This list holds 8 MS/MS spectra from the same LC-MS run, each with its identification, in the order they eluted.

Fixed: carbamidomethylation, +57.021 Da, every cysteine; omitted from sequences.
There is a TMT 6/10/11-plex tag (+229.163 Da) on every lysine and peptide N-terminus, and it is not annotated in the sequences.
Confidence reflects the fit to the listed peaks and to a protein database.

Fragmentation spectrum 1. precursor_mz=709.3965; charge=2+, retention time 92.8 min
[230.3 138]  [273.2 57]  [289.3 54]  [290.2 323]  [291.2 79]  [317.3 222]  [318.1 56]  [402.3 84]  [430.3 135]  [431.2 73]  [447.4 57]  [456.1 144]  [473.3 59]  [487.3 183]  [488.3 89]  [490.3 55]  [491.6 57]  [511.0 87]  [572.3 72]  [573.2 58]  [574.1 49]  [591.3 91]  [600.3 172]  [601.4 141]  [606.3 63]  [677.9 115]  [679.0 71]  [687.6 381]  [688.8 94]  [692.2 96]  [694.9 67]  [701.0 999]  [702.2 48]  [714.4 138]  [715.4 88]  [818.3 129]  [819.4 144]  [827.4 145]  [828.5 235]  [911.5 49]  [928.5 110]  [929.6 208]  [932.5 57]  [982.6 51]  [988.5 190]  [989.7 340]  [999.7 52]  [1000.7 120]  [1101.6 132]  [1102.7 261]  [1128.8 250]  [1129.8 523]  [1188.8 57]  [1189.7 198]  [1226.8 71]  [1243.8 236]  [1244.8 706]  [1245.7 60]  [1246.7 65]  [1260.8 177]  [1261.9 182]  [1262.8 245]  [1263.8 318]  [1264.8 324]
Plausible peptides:
1. SLGINLTAEDR - 0.99
PTMs: only the fixed ones
Calculated monoisotopic mass: 1416.7775 Da
Specificity: one end was not made by the enzyme
Marked peaks:
[230.3 138] [unknown]  [273.2 57] [y2-NH3]  [289.3 54] [a1]  [290.2 323] [y2]  [291.2 79] [unknown]  [317.3 222] [b1]  [318.1 56] [unknown]  [402.3 84] [a2]  [430.3 135] [b2]  [431.2 73] [unknown]  [447.4 57] [unknown]  [456.1 144] [unknown]  [473.3 59] [y4-NH3]  [487.3 183] [b3]  [488.3 89] [unknown]  [490.3 55] [y4]  [491.6 57] [unknown]  [511.0 87] [unknown]  [572.3 72] [a4]  [573.2 58] [unknown]  [574.1 49] [unknown]  [591.3 91] [y5]  [600.3 172] [b4]  [601.4 141] [unknown]  [606.3 63] [unknown]  [677.9 115] [unknown]  [679.0 71] [unknown]  [687.6 381] [unknown]  [688.8 94] [unknown]  [692.2 96] [unknown]  [694.9 67] [unknown]  [701.0 999] [unknown]  [702.2 48] [unknown]  [714.4 138] [b5]  [715.4 88] [unknown]  [818.3 129] [y7]  [819.4 144] [unknown]  [827.4 145] [b6]  [828.5 235] [unknown]  [911.5 49] [b7-NH3]  [928.5 110] [b7]  [929.6 208] [unknown]  [932.5 57] [unknown]  [982.6 51] [b8-NH3]  [988.5 190] [y9]  [989.7 340] [unknown]  [999.7 52] [b8]  [1000.7 120] [unknown]  [1101.6 132] [y10]  [1102.7 261] [unknown]  [1128.8 250] [b9]  [1129.8 523] [unknown]  [1188.8 57] [unknown]  [1189.7 198] [unknown]  [1226.8 71] [b10-NH3]  [1243.8 236] [b10]  [1244.8 706] [unknown]  [1245.7 60] [unknown]  [1246.7 65] [unknown]  [1260.8 177] [unknown]  [1261.9 182] [unknown]  [1262.8 245] [unknown]  [1263.8 318] [unknown]  [1264.8 324] [unknown]

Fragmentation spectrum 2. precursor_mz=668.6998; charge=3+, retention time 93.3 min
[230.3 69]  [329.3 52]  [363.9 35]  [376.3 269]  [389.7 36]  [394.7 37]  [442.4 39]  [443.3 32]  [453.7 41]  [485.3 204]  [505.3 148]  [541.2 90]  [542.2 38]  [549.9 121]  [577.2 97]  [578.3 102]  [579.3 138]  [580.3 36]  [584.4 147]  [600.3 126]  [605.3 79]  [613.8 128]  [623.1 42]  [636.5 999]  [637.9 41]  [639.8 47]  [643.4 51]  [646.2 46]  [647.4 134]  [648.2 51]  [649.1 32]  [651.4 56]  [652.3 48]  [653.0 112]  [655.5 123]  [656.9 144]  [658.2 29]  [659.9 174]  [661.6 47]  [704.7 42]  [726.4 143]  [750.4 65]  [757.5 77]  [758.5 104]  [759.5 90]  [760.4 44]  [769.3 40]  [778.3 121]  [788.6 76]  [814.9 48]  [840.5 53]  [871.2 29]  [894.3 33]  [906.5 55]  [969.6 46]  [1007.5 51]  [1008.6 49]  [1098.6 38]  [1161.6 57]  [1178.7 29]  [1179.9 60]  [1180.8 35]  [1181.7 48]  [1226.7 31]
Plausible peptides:
1. AALVAANEQ(deam)QLCEK - 0.98
PTMs: deamidation on Q9
Calculated monoisotopic mass: 2003.0763 Da
Marked peaks:
[230.3 69] [unknown]  [329.3 52] [unknown]  [363.9 35] [unknown]  [376.3 269] [y1]  [389.7 36] [y4^2]  [394.7 37] [unknown]  [442.4 39] [unknown]  [443.3 32] [unknown]  [453.7 41] [unknown]  [485.3 204] [b3]  [505.3 148] [y2]  [541.2 90] [unknown]  [542.2 38] [unknown]  [549.9 121] [b9^2]  [577.2 97] [unknown]  [578.3 102] [unknown]  [579.3 138] [unknown]  [580.3 36] [unknown]  [584.4 147] [b4]  [600.3 126] [unknown]  [605.3 79] [unknown]  [613.8 128] [b10^2]  [623.1 42] [unknown]  [636.5 999] [unknown]  [637.9 41] [unknown]  [639.8 47] [y8^2]  [643.4 51] [unknown]  [646.2 46] [unknown]  [647.4 134] [y3-H2O]  [648.2 51] [y3-H2O iso1]  [649.1 32] [unknown]  [651.4 56] [unknown]  [652.3 48] [unknown]  [653.0 112] [unknown]  [655.5 123] [b5]  [656.9 144] [unknown]  [658.2 29] [unknown]  [659.9 174] [unknown]  [661.6 47] [unknown]  [704.7 42] [unknown]  [726.4 143] [b6]  [750.4 65] [b12^2]  [757.5 77] [unknown]  [758.5 104] [unknown]  [759.5 90] [unknown]  [760.4 44] [unknown]  [769.3 40] [unknown]  [778.3 121] [y4]  [788.6 76] [unknown]  [814.9 48] [b13^2]  [840.5 53] [b7]  [871.2 29] [unknown]  [894.3 33] [unknown]  [906.5 55] [y5]  [969.6 46] [b8]  [1007.5 51] [unknown]  [1008.6 49] [unknown]  [1098.6 38] [b9]  [1161.6 57] [unknown]  [1178.7 29] [unknown]  [1179.9 60] [unknown]  [1180.8 35] [unknown]  [1181.7 48] [unknown]  [1226.7 31] [b10]

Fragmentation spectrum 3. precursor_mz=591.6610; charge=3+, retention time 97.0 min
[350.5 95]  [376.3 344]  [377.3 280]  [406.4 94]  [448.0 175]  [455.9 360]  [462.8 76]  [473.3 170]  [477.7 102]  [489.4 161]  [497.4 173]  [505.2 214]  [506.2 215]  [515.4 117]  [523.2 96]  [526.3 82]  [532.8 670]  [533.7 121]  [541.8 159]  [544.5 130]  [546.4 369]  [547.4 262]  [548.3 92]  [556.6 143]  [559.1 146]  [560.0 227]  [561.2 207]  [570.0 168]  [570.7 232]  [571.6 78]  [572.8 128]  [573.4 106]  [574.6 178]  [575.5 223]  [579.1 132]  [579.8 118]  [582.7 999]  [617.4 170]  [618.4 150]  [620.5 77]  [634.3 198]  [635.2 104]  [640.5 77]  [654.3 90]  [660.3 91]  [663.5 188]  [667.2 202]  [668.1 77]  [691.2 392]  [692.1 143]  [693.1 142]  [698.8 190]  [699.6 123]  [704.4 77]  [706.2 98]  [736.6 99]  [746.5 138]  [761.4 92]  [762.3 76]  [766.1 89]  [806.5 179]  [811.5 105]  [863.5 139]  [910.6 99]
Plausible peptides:
1. VLGAQIVTAGQ(deam)GADSR - 0.98
PTMs: deamidation on Q11
Calculated monoisotopic mass: 1771.9631 Da
Marked peaks:
[350.5 95] [unknown]  [376.3 344] [unknown]  [377.3 280] [unknown]  [406.4 94] [unknown]  [448.0 175] [unknown]  [455.9 360] [b7^2]  [462.8 76] [unknown]  [473.3 170] [unknown]  [477.7 102] [unknown]  [489.4 161] [unknown]  [497.4 173] [unknown]  [505.2 214] [y5]  [506.2 215] [unknown]  [515.4 117] [unknown]  [523.2 96] [unknown]  [526.3 82] [unknown]  [532.8 670] [b9-H2O^2]  [533.7 121] [unknown]  [541.8 159] [unknown]  [544.5 130] [unknown]  [546.4 369] [unknown]  [547.4 262] [unknown]  [548.3 92] [unknown]  [556.6 143] [unknown]  [559.1 146] [unknown]  [560.0 227] [unknown]  [561.2 207] [unknown]  [570.0 168] [unknown]  [570.7 232] [unknown]  [571.6 78] [unknown]  [572.8 128] [unknown]  [573.4 106] [unknown]  [574.6 178] [unknown]  [575.5 223] [unknown]  [579.1 132] [unknown]  [579.8 118] [unknown]  [582.7 999] [unknown]  [617.4 170] [unknown]  [618.4 150] [unknown]  [620.5 77] [unknown]  [634.3 198] [y6]  [635.2 104] [unknown]  [640.5 77] [unknown]  [654.3 90] [unknown]  [660.3 91] [unknown]  [663.5 188] [b12^2]  [667.2 202] [unknown]  [668.1 77] [unknown]  [691.2 392] [y7]  [692.1 143] [y7 iso1]  [693.1 142] [unknown]  [698.8 190] [unknown]  [699.6 123] [unknown]  [704.4 77] [unknown]  [706.2 98] [unknown]  [736.6 99] [unknown]  [746.5 138] [unknown]  [761.4 92] [unknown]  [762.3 76] [unknown]  [766.1 89] [unknown]  [806.5 179] [unknown]  [811.5 105] [b6]  [863.5 139] [y9]  [910.6 99] [b7]

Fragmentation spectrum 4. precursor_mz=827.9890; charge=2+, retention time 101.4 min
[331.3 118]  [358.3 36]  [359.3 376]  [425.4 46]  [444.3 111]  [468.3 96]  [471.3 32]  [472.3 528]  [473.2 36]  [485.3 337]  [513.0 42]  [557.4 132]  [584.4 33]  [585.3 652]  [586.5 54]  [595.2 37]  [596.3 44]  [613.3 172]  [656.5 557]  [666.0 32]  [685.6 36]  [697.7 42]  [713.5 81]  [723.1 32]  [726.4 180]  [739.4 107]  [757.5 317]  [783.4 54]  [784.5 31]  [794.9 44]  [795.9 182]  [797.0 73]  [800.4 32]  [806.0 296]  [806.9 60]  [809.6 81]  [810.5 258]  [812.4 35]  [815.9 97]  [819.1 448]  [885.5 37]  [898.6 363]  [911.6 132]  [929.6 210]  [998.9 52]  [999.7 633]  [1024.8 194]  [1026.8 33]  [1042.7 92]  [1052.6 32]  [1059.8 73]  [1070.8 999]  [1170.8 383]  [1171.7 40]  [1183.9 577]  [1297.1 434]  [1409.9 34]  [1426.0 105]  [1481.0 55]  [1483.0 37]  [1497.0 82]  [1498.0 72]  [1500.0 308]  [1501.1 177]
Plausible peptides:
1. ELLATATLQPAAAR - 0.99
PTMs: only the fixed ones
Calculated monoisotopic mass: 1653.9617 Da
Specificity: one end was not made by the enzyme
Marked peaks:
[331.3 118] [a1]  [358.3 36] [unknown]  [359.3 376] [b1]  [425.4 46] [unknown]  [444.3 111] [a2]  [468.3 96] [y5-NH3]  [471.3 32] [unknown]  [472.3 528] [b2]  [473.2 36] [b2 iso1]  [485.3 337] [y5]  [513.0 42] [unknown]  [557.4 132] [a3]  [584.4 33] [unknown]  [585.3 652] [b3]  [586.5 54] [b3 iso1]  [595.2 37] [y6-H2O]  [596.3 44] [y6-NH3]  [613.3 172] [y6]  [656.5 557] [b4]  [666.0 32] [unknown]  [685.6 36] [unknown]  [697.7 42] [unknown]  [713.5 81] [unknown]  [723.1 32] [unknown]  [726.4 180] [y7]  [739.4 107] [b5-H2O]  [757.5 317] [b5]  [783.4 54] [unknown]  [784.5 31] [unknown]  [794.9 44] [unknown]  [795.9 182] [unknown]  [797.0 73] [unknown]  [800.4 32] [a6]  [806.0 296] [unknown]  [806.9 60] [unknown]  [809.6 81] [y8-H2O]  [810.5 258] [b6-H2O or y8-NH3]  [812.4 35] [unknown]  [815.9 97] [unknown]  [819.1 448] [p-H2O^2]  [885.5 37] [unknown]  [898.6 363] [y9]  [911.6 132] [b7-H2O]  [929.6 210] [b7]  [998.9 52] [unknown]  [999.7 633] [y10]  [1024.8 194] [b8-H2O]  [1026.8 33] [unknown]  [1042.7 92] [b8]  [1052.6 32] [y11-H2O]  [1059.8 73] [unknown]  [1070.8 999] [y11]  [1170.8 383] [b9]  [1171.7 40] [b9 iso1]  [1183.9 577] [y12]  [1297.1 434] [y13]  [1409.9 34] [b12]  [1426.0 105] [unknown]  [1481.0 55] [b13]  [1483.0 37] [unknown]  [1497.0 82] [unknown]  [1498.0 72] [unknown]  [1500.0 308] [unknown]  [1501.1 177] [unknown]

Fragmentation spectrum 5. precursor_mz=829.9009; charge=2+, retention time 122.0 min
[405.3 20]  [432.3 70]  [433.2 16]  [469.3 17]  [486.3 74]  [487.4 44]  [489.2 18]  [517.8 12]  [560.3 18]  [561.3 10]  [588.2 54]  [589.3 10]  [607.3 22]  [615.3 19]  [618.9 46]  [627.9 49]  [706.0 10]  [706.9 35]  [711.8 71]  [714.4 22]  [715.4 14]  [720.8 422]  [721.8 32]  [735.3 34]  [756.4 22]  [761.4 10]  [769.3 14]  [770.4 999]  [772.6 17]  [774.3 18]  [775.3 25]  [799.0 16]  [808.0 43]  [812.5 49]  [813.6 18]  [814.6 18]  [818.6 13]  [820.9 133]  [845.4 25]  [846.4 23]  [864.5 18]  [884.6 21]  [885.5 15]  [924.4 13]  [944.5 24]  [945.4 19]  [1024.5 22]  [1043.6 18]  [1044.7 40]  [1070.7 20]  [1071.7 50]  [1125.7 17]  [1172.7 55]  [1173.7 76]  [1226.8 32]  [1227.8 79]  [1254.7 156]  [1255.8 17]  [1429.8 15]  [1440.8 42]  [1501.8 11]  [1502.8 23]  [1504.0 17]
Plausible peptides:
1. YTIQECTEWVT - 0.90
PTMs: only the fixed ones
Calculated monoisotopic mass: 1657.7861 Da
Specificity: one end was not made by the enzyme
Marked peaks:
[405.3 20] [unknown]  [432.3 70] [unknown]  [433.2 16] [unknown]  [469.3 17] [unknown]  [486.3 74] [unknown]  [487.4 44] [unknown]  [489.2 18] [unknown]  [517.8 12] [unknown]  [560.3 18] [unknown]  [561.3 10] [unknown]  [588.2 54] [unknown]  [589.3 10] [unknown]  [607.3 22] [b3]  [615.3 19] [unknown]  [618.9 46] [unknown]  [627.9 49] [unknown]  [706.0 10] [unknown]  [706.9 35] [unknown]  [711.8 71] [unknown]  [714.4 22] [unknown]  [715.4 14] [unknown]  [720.8 422] [unknown]  [721.8 32] [unknown]  [735.3 34] [b4]  [756.4 22] [unknown]  [761.4 10] [unknown]  [769.3 14] [unknown]  [770.4 999] [unknown]  [772.6 17] [unknown]  [774.3 18] [unknown]  [775.3 25] [unknown]  [799.0 16] [unknown]  [808.0 43] [unknown]  [812.5 49] [unknown]  [813.6 18] [unknown]  [814.6 18] [unknown]  [818.6 13] [unknown]  [820.9 133] [p-H2O^2]  [845.4 25] [unknown]  [846.4 23] [unknown]  [864.5 18] [unknown]  [884.6 21] [unknown]  [885.5 15] [unknown]  [924.4 13] [unknown]  [944.5 24] [unknown]  [945.4 19] [unknown]  [1024.5 22] [b6]  [1043.6 18] [unknown]  [1044.7 40] [unknown]  [1070.7 20] [unknown]  [1071.7 50] [unknown]  [1125.7 17] [unknown]  [1172.7 55] [unknown]  [1173.7 76] [unknown]  [1226.8 32] [unknown]  [1227.8 79] [unknown]  [1254.7 156] [b8]  [1255.8 17] [b8 iso1]  [1429.8 15] [unknown]  [1440.8 42] [b9]  [1501.8 11] [unknown]  [1502.8 23] [unknown]  [1504.0 17] [unknown]

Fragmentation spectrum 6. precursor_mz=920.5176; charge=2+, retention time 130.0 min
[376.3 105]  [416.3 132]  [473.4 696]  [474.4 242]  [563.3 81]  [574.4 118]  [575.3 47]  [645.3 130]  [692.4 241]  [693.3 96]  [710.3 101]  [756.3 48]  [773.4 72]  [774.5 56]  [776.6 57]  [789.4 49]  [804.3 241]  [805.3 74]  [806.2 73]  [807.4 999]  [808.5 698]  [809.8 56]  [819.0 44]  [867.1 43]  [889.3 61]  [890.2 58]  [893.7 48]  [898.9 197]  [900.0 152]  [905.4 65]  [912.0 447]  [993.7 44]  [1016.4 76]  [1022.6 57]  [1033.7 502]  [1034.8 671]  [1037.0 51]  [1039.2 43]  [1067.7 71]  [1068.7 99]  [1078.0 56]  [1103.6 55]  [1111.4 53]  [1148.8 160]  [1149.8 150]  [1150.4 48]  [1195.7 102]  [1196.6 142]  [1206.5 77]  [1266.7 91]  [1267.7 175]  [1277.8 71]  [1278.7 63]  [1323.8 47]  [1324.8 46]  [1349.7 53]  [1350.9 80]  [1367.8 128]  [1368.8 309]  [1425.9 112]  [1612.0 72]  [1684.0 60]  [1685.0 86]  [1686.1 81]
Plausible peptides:
1. SVFEN(deam)LFQATPK - 0.99
PTMs: deamidation on N5
Calculated monoisotopic mass: 1839.0184 Da
Marked peaks:
[376.3 105] [y1]  [416.3 132] [b2]  [473.4 696] [y2]  [474.4 242] [y2 iso1]  [563.3 81] [b3]  [574.4 118] [y3]  [575.3 47] [y3 iso1]  [645.3 130] [y4]  [692.4 241] [b4]  [693.3 96] [b4 iso1]  [710.3 101] [unknown]  [756.3 48] [unknown]  [773.4 72] [y5]  [774.5 56] [unknown]  [776.6 57] [unknown]  [789.4 49] [b5-H2O]  [804.3 241] [unknown]  [805.3 74] [unknown]  [806.2 73] [unknown]  [807.4 999] [b5]  [808.5 698] [unknown]  [809.8 56] [unknown]  [819.0 44] [unknown]  [867.1 43] [unknown]  [889.3 61] [unknown]  [890.2 58] [unknown]  [893.7 48] [unknown]  [898.9 197] [unknown]  [900.0 152] [unknown]  [905.4 65] [unknown]  [912.0 447] [p-H2O^2]  [993.7 44] [unknown]  [1016.4 76] [unknown]  [1022.6 57] [unknown]  [1033.7 502] [y7]  [1034.8 671] [unknown]  [1037.0 51] [unknown]  [1039.2 43] [unknown]  [1067.7 71] [b7]  [1068.7 99] [unknown]  [1078.0 56] [unknown]  [1103.6 55] [unknown]  [1111.4 53] [unknown]  [1148.8 160] [y8]  [1149.8 150] [unknown]  [1150.4 48] [unknown]  [1195.7 102] [b8]  [1196.6 142] [unknown]  [1206.5 77] [unknown]  [1266.7 91] [b9]  [1267.7 175] [unknown]  [1277.8 71] [y9]  [1278.7 63] [y9 iso1]  [1323.8 47] [unknown]  [1324.8 46] [unknown]  [1349.7 53] [b10-H2O]  [1350.9 80] [unknown]  [1367.8 128] [b10]  [1368.8 309] [unknown]  [1425.9 112] [unknown]  [1612.0 72] [unknown]  [1684.0 60] [unknown]  [1685.0 86] [unknown]  [1686.1 81] [unknown]

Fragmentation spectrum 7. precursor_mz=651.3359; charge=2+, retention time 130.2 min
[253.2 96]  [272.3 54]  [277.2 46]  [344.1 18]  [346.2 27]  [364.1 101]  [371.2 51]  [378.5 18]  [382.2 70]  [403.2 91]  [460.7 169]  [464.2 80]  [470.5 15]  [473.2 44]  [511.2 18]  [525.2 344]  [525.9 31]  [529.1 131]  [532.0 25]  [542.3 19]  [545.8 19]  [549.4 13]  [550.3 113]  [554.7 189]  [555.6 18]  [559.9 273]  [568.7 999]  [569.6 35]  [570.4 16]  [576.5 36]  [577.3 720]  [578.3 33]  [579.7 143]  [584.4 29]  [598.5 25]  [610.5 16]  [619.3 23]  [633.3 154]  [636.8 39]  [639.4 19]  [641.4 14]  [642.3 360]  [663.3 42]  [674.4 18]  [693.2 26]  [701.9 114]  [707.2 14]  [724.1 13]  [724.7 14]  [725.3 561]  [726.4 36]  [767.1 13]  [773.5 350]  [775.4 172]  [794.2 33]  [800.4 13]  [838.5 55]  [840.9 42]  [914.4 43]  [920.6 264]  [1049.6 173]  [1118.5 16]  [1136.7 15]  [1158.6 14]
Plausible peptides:
1. AYLPVM(ox)ESF - 0.99
PTMs: oxidation on M6
Calculated monoisotopic mass: 1300.6576 Da
Specificity: one end was not made by the enzyme
Marked peaks:
[253.2 96] [y2]  [272.3 54] [unknown]  [277.2 46] [unknown]  [344.1 18] [unknown]  [346.2 27] [unknown]  [364.1 101] [y3-H2O]  [371.2 51] [unknown]  [378.5 18] [unknown]  [382.2 70] [y3]  [403.2 91] [unknown]  [460.7 169] [unknown]  [464.2 80] [b2]  [470.5 15] [unknown]  [473.2 44] [unknown]  [511.2 18] [unknown]  [525.2 344] [unknown]  [525.9 31] [unknown]  [529.1 131] [y4]  [532.0 25] [unknown]  [542.3 19] [unknown]  [545.8 19] [unknown]  [549.4 13] [unknown]  [550.3 113] [unknown]  [554.7 189] [unknown]  [555.6 18] [unknown]  [559.9 273] [unknown]  [568.7 999] [unknown]  [569.6 35] [unknown]  [570.4 16] [unknown]  [576.5 36] [unknown]  [577.3 720] [b3]  [578.3 33] [b3 iso1]  [579.7 143] [unknown]  [584.4 29] [unknown]  [598.5 25] [unknown]  [610.5 16] [unknown]  [619.3 23] [unknown]  [633.3 154] [unknown]  [636.8 39] [unknown]  [639.4 19] [unknown]  [641.4 14] [unknown]  [642.3 360] [p-H2O^2]  [663.3 42] [unknown]  [674.4 18] [b4]  [693.2 26] [unknown]  [701.9 114] [unknown]  [707.2 14] [unknown]  [724.1 13] [unknown]  [724.7 14] [unknown]  [725.3 561] [y6]  [726.4 36] [y6 iso1]  [767.1 13] [unknown]  [773.5 350] [b5]  [775.4 172] [unknown]  [794.2 33] [unknown]  [800.4 13] [unknown]  [838.5 55] [y7]  [840.9 42] [unknown]  [914.4 43] [unknown]  [920.6 264] [b6]  [1049.6 173] [b7]  [1118.5 16] [unknown]  [1136.7 15] [unknown]  [1158.6 14] [unknown]

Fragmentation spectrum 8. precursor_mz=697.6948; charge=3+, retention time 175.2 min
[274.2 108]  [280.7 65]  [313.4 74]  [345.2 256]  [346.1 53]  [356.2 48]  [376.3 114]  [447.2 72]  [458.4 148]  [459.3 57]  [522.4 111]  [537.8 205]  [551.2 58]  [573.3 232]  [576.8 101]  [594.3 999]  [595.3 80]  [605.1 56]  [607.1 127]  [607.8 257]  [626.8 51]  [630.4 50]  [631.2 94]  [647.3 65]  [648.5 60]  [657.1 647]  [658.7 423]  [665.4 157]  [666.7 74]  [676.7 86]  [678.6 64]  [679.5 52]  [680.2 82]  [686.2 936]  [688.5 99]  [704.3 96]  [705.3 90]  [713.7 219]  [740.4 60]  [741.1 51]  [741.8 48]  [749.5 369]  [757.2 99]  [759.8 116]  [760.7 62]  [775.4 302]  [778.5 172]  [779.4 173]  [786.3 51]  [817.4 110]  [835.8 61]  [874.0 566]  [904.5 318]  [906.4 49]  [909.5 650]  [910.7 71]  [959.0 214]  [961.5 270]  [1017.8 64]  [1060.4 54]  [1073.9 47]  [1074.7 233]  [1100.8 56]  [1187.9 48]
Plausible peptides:
1. MLDDAGELIQ(deam)AMDLAVR - 0.95
PTMs: deamidation on Q10
Calculated monoisotopic mass: 2090.0591 Da
Marked peaks:
[274.2 108] [y2]  [280.7 65] [unknown]  [313.4 74] [unknown]  [345.2 256] [y3]  [346.1 53] [unknown]  [356.2 48] [unknown]  [376.3 114] [unknown]  [447.2 72] [unknown]  [458.4 148] [y4]  [459.3 57] [y4 iso1]  [522.4 111] [unknown]  [537.8 205] [b8^2]  [551.2 58] [unknown]  [573.3 232] [y5]  [576.8 101] [unknown]  [594.3 999] [b9^2]  [595.3 80] [unknown]  [605.1 56] [unknown]  [607.1 127] [unknown]  [607.8 257] [unknown]  [626.8 51] [unknown]  [630.4 50] [y11^2]  [631.2 94] [unknown]  [647.3 65] [unknown]  [648.5 60] [unknown]  [657.1 647] [unknown]  [658.7 423] [y12^2 or b10^2]  [665.4 157] [unknown]  [666.7 74] [unknown]  [676.7 86] [unknown]  [678.6 64] [unknown]  [679.5 52] [unknown]  [680.2 82] [unknown]  [686.2 936] [unknown]  [688.5 99] [unknown]  [704.3 96] [y6 or b4]  [705.3 90] [unknown]  [713.7 219] [unknown]  [740.4 60] [unknown]  [741.1 51] [unknown]  [741.8 48] [unknown]  [749.5 369] [unknown]  [757.2 99] [unknown]  [759.8 116] [b12^2]  [760.7 62] [unknown]  [775.4 302] [b5 or y7]  [778.5 172] [unknown]  [779.4 173] [unknown]  [786.3 51] [unknown]  [817.4 110] [b13^2]  [835.8 61] [unknown]  [874.0 566] [b14^2]  [904.5 318] [y8]  [906.4 49] [unknown]  [909.5 650] [b15^2]  [910.7 71] [unknown]  [959.0 214] [b16^2]  [961.5 270] [b7]  [1017.8 64] [unknown]  [1060.4 54] [unknown]  [1073.9 47] [unknown]  [1074.7 233] [unknown]  [1100.8 56] [unknown]  [1187.9 48] [unknown]

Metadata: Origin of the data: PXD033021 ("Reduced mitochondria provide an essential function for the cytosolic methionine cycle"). Origin (species): Paratrimastix pyriformis. The sample: material: cells; tmt channels: differential centrifugation subcellular fractions (LOPIT). Protein digestion was performed with trypsin. Setup: Orbitrap Fusion, CID. The fragment scans are low resolution (about ±0.5 m/z).